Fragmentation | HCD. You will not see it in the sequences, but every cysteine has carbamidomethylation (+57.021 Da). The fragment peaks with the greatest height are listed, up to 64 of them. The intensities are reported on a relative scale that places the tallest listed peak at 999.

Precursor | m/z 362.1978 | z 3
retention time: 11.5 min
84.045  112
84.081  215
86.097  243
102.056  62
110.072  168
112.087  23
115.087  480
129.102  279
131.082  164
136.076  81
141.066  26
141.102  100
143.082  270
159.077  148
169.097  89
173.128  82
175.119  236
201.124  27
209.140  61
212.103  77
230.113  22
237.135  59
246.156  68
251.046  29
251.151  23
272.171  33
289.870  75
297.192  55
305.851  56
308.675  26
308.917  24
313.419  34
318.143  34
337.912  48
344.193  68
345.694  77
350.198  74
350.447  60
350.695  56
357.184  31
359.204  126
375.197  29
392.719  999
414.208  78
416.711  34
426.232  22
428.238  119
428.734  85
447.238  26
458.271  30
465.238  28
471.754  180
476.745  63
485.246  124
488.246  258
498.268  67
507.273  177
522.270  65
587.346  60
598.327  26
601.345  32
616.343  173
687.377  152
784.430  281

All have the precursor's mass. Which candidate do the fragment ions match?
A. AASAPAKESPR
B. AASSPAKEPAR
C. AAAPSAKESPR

A, sequence AASAPAKESPR. b and y ions with a match: 15 for A, 7 for B and 11 for C.

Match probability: 0.99
Annotated peaks: 392.719 -> y7^2 | 115.087 -> a2 | 784.430 -> y7 | 143.082 -> b2 | 488.246 -> y4 | 175.119 -> y1 | 84.081 -> imm K-NH3 | 471.754 -> y9^2 | 507.273 -> y10^2 | 616.343 -> y5 | 131.082 -> internal-AS-CO | 687.377 -> y6 | 159.077 -> internal-AS | 359.204 -> y3 | 428.238 -> y8^2 | 84.045 -> imm E-H2O | 141.102 -> internal-AP-CO | 169.097 -> internal-AP | 212.103 -> b3-H2O | 344.193 -> y6^2 | 498.268 -> y10-H2O^2 | 102.056 -> imm E | 297.192 -> internal-PAK | 272.171 -> y2 | 308.675 -> y5^2 | 141.066 -> internal-AS-H2O | 598.327 -> y5-H2O | 112.087 -> imm R-NH3 | 230.113 -> b3 | 426.232 -> internal-PAKE